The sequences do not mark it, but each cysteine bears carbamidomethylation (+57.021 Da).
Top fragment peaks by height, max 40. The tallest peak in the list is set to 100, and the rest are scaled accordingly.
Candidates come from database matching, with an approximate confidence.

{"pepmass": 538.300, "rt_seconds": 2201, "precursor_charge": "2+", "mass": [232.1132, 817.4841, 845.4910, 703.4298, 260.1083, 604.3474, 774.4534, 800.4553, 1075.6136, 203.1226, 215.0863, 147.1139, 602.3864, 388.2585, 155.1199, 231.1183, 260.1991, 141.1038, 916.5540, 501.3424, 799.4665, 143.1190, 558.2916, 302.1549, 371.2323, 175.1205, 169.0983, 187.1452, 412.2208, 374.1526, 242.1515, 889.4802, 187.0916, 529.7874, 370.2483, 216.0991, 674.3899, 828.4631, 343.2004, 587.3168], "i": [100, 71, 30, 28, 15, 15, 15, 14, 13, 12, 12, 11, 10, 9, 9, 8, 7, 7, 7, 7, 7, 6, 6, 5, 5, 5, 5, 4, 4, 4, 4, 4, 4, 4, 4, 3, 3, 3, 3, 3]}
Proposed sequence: VMAAVSTQLR
Match probability: 90%
Calculated mass: 1074.5856 Da
Explained intensity: 22%
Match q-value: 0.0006
Protein match: Rho family-interacting cell polarization regulator 1 (RIPOR1, Q6ZS17)
Location: 1113-1122
Species: Homo sapiens
Stretches of unproven order: V1-M2, A4-V5, S6-L9
Assigned peaks: y1 175.1205 | a2 203.1226 | b2 231.1183 | int AAV 242.1515 | b3 302.1549 | int TQL 343.2004 | precursor-NH3++ 529.7874 | y5-NH3 587.3168 | y5 604.3474 | y7 774.4534 | y8-NH3 828.4631 | y8 845.4910

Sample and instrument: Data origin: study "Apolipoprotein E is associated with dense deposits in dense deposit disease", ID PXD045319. The sample originates from Homo sapiens. Cleaved with trypsin.